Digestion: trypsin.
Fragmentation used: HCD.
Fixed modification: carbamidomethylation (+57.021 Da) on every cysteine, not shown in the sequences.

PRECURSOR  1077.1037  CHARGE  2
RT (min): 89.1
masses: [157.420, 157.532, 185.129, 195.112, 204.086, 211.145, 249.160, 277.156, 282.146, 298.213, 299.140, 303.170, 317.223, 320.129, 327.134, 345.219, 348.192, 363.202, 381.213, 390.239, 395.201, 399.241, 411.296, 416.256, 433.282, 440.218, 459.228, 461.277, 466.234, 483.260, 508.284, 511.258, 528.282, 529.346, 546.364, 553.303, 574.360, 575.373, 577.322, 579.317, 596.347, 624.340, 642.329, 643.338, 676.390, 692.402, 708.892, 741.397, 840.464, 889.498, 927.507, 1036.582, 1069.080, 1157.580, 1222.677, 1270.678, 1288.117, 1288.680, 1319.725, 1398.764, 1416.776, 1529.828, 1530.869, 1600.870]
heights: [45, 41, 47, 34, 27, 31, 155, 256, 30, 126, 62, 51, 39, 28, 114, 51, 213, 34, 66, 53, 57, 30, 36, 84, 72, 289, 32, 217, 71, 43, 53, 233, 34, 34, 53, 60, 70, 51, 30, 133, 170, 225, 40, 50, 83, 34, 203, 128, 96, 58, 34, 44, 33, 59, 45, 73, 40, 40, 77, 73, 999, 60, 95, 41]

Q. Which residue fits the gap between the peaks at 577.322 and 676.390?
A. The interval measures 99.068 and matches valine (V), residue mass 99.068.

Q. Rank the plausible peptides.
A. {"LYYLALPPSVFNVVSTELK": "99%"}

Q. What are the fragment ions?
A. [(185.13, "int. LA"), (195.11, "int. PP"), (211.15, "int. LP"), (249.16, "a2"), (277.16, "b2"), (282.15, "int. PPS"), (298.21, "int. LAL"), (299.14, "int. YY-28"), (327.13, "int. YY"), (348.19, "int. YLA"), (381.21, "int. PPSV"), (440.22, "b3"), (461.28, "int. YLAL"), (511.26, "int. YYLA"), (528.28, "int. PPSVF"), (553.30, "b4"), (577.32, "y5"), (596.35, "a5"), (624.34, "b5"), (642.33, "int. PPSVFN"), (676.39, "y6"), (708.89, "y13^2"), (889.50, "y8"), (1222.68, "y11"), (1319.73, "y12"), (1398.76, "y13-18"), (1416.78, "y13")]

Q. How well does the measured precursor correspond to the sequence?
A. Calculated m/z: 1077.0983; error: +5.0 ppm.

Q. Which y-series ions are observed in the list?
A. y5, y6, y8, y11, y12 and y13.

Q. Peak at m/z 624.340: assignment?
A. Ion b5 is the peak at m/z 624.340: the first 5 residues (LYYLA), charge 1+.

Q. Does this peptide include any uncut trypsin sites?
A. Missed sites: 0.